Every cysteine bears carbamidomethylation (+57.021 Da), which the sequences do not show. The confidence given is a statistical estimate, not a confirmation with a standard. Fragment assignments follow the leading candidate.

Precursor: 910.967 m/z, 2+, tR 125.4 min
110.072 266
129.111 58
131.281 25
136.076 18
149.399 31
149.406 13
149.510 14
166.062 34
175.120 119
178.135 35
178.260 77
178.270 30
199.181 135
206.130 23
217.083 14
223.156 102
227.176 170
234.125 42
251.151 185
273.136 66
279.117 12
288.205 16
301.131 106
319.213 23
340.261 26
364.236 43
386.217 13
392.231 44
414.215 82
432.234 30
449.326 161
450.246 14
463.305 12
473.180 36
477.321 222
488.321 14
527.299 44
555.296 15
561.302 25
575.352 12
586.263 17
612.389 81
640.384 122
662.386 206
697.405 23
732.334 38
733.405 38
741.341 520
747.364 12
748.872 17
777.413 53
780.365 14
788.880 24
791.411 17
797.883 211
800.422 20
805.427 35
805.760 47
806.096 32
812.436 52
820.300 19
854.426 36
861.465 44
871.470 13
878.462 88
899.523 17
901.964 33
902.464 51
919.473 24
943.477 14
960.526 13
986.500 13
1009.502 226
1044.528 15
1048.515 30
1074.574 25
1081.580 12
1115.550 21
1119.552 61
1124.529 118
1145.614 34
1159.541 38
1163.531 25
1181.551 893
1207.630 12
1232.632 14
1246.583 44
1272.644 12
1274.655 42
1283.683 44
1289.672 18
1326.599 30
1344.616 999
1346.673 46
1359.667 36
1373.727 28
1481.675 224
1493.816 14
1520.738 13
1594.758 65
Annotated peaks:
175.120  y1 +R
288.205  y2 +I
488.321  y4 +SL
575.352  y5 +S
662.386  y6 +S
777.413  y7 +D
878.462  y8 +T
1009.502  y9 +M
1124.529  y10 +D
1181.551  y11 +G
1344.616  y12 +Y
1481.675  y13 +H
741.341  y13^2
1594.758  y14 +L
797.883  y14^2
854.426  y15^2 +I
227.176  b2 +LI
340.261  b3 +L
477.321  b4 +H
640.384  b5 +Y
697.405  b6 +G
812.436  b7 +D
943.477  b8 +M
1044.528  b9 +T
1159.541  b10 +D
1246.583  b11 +S
1163.531  y11-H2O
1326.599  y12-H2O
732.334  y13-H2O^2
788.880  y14-H2O^2
199.181  a2
449.326  a4
612.389  a5
901.964  parent-H2O^2
217.083  int. TD
223.156  int. LH-CO
251.151  int. LH
273.136  int. HY-CO
301.131  int. HY
364.236  int. ILH
414.215  int. LHY
473.180  int. HYGD
527.299  int. ILHY
110.072  imm(H)
136.076  imm(Y)
902.464  parent-H2O^2+i
Best match: LILHYGDMTDSSSLIR
Confidence: confident, 99%
Next best: nothing close
PTMs: none
Elemental formula: C79H129N21O26S
Theoretical neutral mass: 1819.9138 Da
Bond coverage: 14 of 15
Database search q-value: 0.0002
Species: Rhizobium etli
Order not fixed by the main ion series: S13-L14
Probably mixed in: ISEM(+15.99)GGLAEQMVAESVR [z=2] - y5 561.302, y7 791.411, y8 919.473, y9 1048.515, y10 1119.552, y11 1232.632, y13 1346.673

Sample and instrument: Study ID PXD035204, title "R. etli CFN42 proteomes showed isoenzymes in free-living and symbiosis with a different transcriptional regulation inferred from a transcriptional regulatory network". Sample origin: Rhizobium etli CFN 42. Sample details: strain: CFN42; material: bacteroids from root nodules; setting: symbiosis with Phaseolus vulgaris; time: 18 days post-inoculation. The peptides result from digestion with trypsin. Acquisition: HCD on LTQ.